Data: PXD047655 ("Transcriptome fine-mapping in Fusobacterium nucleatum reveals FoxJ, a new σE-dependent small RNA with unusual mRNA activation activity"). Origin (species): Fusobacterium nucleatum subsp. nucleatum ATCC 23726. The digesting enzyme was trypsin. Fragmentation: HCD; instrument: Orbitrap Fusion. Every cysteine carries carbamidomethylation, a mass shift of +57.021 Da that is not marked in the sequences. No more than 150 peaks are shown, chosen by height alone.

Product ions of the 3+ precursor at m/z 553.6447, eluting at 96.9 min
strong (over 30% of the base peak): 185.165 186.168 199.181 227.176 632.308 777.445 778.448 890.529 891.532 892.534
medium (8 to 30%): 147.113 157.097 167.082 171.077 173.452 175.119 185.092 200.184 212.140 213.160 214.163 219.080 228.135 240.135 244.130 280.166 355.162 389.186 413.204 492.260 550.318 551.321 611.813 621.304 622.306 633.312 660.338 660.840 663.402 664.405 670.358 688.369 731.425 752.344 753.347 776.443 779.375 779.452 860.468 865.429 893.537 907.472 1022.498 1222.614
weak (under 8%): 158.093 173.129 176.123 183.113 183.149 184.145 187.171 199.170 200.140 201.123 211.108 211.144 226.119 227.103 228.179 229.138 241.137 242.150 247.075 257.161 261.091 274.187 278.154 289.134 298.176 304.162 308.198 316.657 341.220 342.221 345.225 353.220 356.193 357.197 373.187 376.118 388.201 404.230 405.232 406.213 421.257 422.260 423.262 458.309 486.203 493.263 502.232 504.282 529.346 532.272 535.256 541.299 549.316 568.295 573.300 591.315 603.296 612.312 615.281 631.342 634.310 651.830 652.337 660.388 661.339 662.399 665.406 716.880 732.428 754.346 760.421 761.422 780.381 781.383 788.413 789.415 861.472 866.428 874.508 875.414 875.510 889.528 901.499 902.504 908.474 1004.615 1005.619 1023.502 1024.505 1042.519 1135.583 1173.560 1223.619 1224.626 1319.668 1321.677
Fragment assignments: y1 +K (147.11), y2 +M (278.15), y3 +Q (406.21), y4 +E (535.26), y5 +P (632.31), y5^2+ (316.66), y6 +F (779.38), y7 +K (907.47), y8 +D (1022.50), y9 +L (1135.58), y9^2+ (568.30), y10 +S (1222.61), y10^2+ (611.81), y11 +P (1319.67), y11^2+ (660.34), y12^2+ +I (716.88), b2 +LL (227.18), y3-H2O (388.20), y3-NH3 (389.19), y5-NH3 (615.28), y10-NH3^2+ (603.30), y11-NH3^2+ (651.83), a2 (199.18), IPS-H2O internal (280.17), IPS internal (298.18), PEQ internal (355.16), PSLD internal (413.20), PEQM internal (486.20), FPEQ internal (502.23), LDKF internal (504.28), PSLDK internal (541.30), PSLDKF internal (688.37), a2 13C (200.18), b2 13C (228.18), y10^2+ 13C (612.31), y5 13C (633.31), y5 13C2 (634.31), y11^2+ 13C (660.84), y11^2+ 13C2 (661.34), y6 13C (780.38), y7 13C (908.47), y8 13C (1023.50), y8 13C2 (1024.51), y10 13C (1223.62), y10 13C2 (1224.63)
Match: LLIPSLDKFPEQMK
Est. probability: 0.99
Monoisotopic mass: 1657.9113 Da; Mass error: +0.6 ppm; Intensity explained: 33%; Bond coverage: 12 of 13; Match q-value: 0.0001; Protein match: Uncharacterized protein (HMPREF0397_1122, D5RD37); Taxon: Fusobacterium nucleatum; Observed mass: 1657.912 Da